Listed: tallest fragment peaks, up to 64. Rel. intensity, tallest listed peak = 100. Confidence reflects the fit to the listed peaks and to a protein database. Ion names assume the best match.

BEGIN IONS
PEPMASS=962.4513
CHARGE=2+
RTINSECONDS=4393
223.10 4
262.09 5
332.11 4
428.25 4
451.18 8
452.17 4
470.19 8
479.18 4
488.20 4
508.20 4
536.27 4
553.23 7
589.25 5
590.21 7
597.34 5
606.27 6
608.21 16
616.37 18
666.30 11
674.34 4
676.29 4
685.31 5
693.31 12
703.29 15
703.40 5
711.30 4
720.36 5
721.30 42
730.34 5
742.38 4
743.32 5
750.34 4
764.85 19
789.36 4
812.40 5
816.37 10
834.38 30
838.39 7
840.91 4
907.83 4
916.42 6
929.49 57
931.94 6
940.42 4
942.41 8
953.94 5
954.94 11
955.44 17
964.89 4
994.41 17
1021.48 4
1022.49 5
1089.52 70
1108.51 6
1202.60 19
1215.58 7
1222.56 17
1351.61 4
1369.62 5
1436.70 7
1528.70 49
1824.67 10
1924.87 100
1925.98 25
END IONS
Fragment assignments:
m/z 1222.56: y11
m/z 816.37: b8
m/z 942.41: b10-H2O
m/z 470.19: b5-H2O
m/z 1436.70: y13
m/z 1108.51: y10
m/z 589.25: b6
m/z 1022.49: y9 M+1
m/z 953.94: precursor-NH3²⁺
m/z 508.20: y4
m/z 1021.48: y9
m/z 750.34: y6
m/z 488.20: b5
Candidate: EGDSVTLNSGLTEIMDDK [70%] / EGDSVTINSGLTEIMDDK [20%]
Precursor neutral mass: 1922.888 Da

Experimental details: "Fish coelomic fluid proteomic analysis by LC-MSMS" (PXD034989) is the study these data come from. Enzyme used for proteolysis: trypsin. Which instrument? timsTOF Pro.